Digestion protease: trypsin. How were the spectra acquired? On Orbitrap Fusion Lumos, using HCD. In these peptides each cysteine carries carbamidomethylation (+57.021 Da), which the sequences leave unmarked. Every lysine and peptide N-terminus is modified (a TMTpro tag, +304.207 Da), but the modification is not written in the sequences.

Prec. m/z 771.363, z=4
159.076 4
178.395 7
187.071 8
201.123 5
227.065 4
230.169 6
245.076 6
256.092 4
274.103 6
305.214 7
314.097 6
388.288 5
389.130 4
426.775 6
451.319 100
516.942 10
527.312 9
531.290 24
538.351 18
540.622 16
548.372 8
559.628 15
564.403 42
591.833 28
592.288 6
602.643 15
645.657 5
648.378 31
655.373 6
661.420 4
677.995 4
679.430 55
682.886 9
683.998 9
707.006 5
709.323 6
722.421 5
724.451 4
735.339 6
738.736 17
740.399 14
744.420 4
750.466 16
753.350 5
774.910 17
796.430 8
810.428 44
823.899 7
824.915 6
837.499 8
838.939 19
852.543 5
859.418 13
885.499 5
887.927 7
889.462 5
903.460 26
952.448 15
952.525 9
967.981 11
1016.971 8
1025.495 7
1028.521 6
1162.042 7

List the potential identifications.
KDSNELS(ph)DS(ph)AGEEDSADLK
Estimated probability: 99%

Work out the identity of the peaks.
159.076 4 internal SA
178.395 7 ?
187.071 8 internal GE
201.123 5 ?
227.065 4 internal ED-H2O
230.169 6 ?
245.076 6 internal ED
256.092 4 internal DSA-H2O
274.103 6 internal DSA
305.214 7 whole tag
314.097 6 ?
388.288 5 ?
389.130 4 internal DSAD
426.775 6 b2 2+
451.319 100 y1
516.942 10 ?
527.312 9 b4 2+
531.290 24 ?
538.351 18 ?
540.622 16 ?
548.372 8 ?
559.628 15 ?
564.403 42 y2
591.833 28 b5 2+
592.288 6 ?
602.643 15 ?
645.657 5 ?
648.378 31 b6 2+
655.373 6 ?
661.420 4 y3-H2O
677.995 4 ?
679.430 55 y3
682.886 9 b7-H3PO4 2+
683.998 9 ?
707.006 5 ?
709.323 6 ?
722.421 5 ?
724.451 4 ?
735.339 6 ?
738.736 17 ?
740.399 14 b8-H3PO4 2+
744.420 4 ?
750.466 16 y4
753.350 5 ?
774.910 17 ?
796.430 8 ?
810.428 44 ?
823.899 7 b9-H3PO4 2+
824.915 6 ?
837.499 8 y5
838.939 19 ?
852.543 5 b2
859.418 13 b10-H3PO4 2+
885.499 5 ?
887.927 7 b11-H3PO4 2+
889.462 5 ?
903.460 26 ?
952.448 15 b12-H3PO4 2+
952.525 9 y6
967.981 11 ?
1016.971 8 b13-H3PO4 2+
1025.495 7 ?
1028.521 6 ?
1162.042 7 ?

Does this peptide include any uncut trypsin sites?
n = 1; after K1.

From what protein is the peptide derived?
ATPase MORC2 (MORC2, Q9Y6X9), residues 771 to 789.